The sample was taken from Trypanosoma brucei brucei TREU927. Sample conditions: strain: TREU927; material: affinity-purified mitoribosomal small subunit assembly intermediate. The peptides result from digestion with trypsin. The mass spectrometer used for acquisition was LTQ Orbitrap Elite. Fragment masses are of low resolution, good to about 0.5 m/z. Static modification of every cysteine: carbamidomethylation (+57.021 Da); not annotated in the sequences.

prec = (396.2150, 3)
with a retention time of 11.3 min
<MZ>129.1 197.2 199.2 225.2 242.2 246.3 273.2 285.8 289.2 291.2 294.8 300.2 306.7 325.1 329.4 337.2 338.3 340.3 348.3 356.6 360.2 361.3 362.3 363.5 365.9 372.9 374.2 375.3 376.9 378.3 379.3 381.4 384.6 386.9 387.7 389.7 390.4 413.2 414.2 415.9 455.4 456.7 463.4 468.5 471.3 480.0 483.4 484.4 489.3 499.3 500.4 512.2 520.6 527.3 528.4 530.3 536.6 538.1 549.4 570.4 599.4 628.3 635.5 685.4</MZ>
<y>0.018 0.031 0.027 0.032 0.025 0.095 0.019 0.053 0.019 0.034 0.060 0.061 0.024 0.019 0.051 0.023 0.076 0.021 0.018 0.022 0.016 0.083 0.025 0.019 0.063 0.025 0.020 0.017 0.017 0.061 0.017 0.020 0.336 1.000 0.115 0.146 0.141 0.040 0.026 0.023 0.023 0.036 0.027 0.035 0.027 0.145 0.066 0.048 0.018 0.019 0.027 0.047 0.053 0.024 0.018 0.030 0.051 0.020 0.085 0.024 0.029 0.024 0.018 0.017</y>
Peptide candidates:
- KLELDPTNEK - very strong, 98%
Formula: C51H87N13O19 | Error: -0.8 ppm | Explained intensity: 5% | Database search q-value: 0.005 | Measured neutral mass: 1185.623 Da | Order taken from the database: K1-L2, E3-D5, T7-K10
Fragment assignments: [(246.3, "y4^2"), (294.8, "y5^2"), (242.2, "b2"), (599.4, "b5")]